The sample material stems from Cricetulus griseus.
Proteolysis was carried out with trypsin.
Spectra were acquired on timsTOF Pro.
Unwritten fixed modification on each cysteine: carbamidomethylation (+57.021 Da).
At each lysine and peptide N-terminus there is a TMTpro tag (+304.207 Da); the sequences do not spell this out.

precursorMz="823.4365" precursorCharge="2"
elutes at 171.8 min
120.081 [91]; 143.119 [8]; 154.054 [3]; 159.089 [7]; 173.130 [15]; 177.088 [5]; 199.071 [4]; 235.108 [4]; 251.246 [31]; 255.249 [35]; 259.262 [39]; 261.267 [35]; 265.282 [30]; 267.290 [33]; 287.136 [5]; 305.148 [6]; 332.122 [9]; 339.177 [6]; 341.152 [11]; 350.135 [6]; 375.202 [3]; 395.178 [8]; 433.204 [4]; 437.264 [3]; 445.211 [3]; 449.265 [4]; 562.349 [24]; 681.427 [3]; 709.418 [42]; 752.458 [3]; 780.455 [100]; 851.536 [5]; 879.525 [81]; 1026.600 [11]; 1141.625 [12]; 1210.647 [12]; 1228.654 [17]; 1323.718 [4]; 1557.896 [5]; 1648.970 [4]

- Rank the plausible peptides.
  GSIFAVFDSIQSA
Conf.: 99%

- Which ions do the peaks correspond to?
  120.081  immonium F
177.088  y2
287.136  y3-H2O
305.148  y3
332.122  int. FDS-H2O
350.135  int. FDS
449.265  b2
562.349  b3
681.427  a4
709.418  b4
752.458  a5
780.455  b5
851.536  a6
879.525  b6
1026.600  b7
1141.625  b8
1210.647  b9-H2O
1228.654  b9
1323.718  b10-H2O

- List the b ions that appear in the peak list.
  b2, b3, b4, b5, b6, b7, b8 and b9.

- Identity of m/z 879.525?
  The peak at m/z 879.525 is assigned to b6, which represents the first 6 residues (GSIFAV), charge 1+.

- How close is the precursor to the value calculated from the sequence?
  Since the calculated m/z is 823.4415, the error works out to -6.0 ppm.

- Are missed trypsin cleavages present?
  No, none.